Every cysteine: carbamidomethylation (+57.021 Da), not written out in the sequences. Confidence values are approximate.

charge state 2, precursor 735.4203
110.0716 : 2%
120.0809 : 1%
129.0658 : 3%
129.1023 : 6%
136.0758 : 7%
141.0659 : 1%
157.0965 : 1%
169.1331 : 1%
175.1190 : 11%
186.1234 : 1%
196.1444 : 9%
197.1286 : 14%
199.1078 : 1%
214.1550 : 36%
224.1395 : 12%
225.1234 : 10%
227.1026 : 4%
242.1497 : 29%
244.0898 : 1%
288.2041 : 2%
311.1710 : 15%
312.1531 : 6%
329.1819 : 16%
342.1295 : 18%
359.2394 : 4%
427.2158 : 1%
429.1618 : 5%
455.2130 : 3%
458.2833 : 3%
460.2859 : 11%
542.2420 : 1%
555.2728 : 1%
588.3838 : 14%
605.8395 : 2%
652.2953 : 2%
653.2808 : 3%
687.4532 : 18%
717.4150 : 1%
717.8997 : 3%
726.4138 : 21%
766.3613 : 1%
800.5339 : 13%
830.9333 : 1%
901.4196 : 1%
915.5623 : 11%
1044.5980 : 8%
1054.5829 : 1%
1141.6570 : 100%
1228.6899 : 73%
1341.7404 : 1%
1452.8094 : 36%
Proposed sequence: QLSPEDIVKTALR
Confidence: 0.99
Modifications: none
Monoisotopic mass: 1468.8249 Da
Mass error: +0.8 ppm
Bonds covered: 11 of 12
Source protein: Putative signal transduction response regulator, receiver domain (NVIE_0132, A0A060HFD6)
Position in protein: 60-72
Protein's organism: Nitrososphaera viennensis
Observed mass: 1468.826 Da
Matched peaks:
175.1190 y1
199.1078 internal-PE-28
214.1550 a2
224.1395 b2-18
225.1234 b2-17
227.1026 internal-PE
242.1497 b2
288.2041 y2
311.1710 b3-18
312.1531 b3-17
329.1819 b3
342.1295 internal-PED
359.2394 y3
427.2158 internal-LSPE
429.1618 internal-SPED
455.2130 internal-PEDI
458.2833 y8^2
460.2859 y4
555.2728 b5
588.3838 y5
605.8395 y11-18^2
652.2953 b6-18
653.2808 b6-17
687.4532 y6
726.4138 prec-18^2
766.3613 b7-17
800.5339 y7
915.5623 y8
1044.5980 y9
1141.6570 y10
1228.6899 y11

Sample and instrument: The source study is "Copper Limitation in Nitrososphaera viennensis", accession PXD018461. Sample from Nitrososphaera viennensis EN76. The sample: strain: EN76; material: cells; treatment: copper limitation (TETA chelator); time: 13 days; extract: TRIzol protein extract. Proteins were subjected to digestion with trypsin. Mass spectrometer used: Q Exactive Plus. The software merged each recognised isotope cluster into one peak at charge 1.